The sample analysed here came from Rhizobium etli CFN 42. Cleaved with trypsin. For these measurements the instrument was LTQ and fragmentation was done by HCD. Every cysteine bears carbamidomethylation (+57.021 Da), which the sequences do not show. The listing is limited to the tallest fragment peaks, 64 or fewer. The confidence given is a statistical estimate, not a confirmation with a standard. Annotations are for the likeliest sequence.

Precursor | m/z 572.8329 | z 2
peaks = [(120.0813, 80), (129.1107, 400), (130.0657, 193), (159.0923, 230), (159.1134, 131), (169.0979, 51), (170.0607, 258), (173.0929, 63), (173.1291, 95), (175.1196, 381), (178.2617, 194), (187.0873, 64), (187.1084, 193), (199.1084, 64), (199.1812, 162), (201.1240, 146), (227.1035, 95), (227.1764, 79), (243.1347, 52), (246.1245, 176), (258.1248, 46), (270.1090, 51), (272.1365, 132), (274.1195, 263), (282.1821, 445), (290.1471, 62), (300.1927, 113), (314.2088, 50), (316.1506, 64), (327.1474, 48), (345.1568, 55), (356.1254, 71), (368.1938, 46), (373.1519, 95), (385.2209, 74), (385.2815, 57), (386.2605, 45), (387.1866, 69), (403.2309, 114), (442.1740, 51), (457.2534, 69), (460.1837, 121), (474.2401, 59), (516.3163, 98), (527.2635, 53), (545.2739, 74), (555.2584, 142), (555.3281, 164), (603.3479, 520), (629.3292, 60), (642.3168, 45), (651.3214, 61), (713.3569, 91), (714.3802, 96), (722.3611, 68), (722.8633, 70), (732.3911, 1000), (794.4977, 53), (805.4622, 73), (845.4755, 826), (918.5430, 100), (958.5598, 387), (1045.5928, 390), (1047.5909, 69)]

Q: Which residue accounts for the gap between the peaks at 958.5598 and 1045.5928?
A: Spacing 87.0330 -> serine (S), residue mass 87.0320.

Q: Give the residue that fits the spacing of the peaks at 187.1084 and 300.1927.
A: Spacing 113.0843 -> leucine or isoleucine (L/I), residue mass 113.0841.

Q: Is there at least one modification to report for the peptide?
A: The answer is no.

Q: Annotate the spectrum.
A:
mz,ion
175.12,y1
290.15,y2
403.23,y3
516.32,y4
603.35,y5
732.39,y6
845.48,y7
958.56,y8
1045.59,y9
187.11,b2
300.19,b3
272.14,y2-H2O
385.22,y3-H2O
714.38,y6-H2O
169.10,b2-H2O
282.18,b3-H2O
159.11,a2
173.13,int SL-CO
199.18,int LL-CO
201.12,int SL
227.18,int LL
243.13,int LE
314.21,int SLL

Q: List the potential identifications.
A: VSLLESLLDR
Probability: 99%

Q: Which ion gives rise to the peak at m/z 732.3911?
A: The peak at m/z 732.3911 is the ion y6, which here means the last 6 residues (ESLLDR), charge 1+.

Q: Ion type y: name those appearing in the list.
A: y1, y2, y3, y4, y5, y6, y7, y8 and y9.

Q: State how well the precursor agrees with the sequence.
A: The deviation from the calculated m/z of 572.8322 is +1.1 ppm.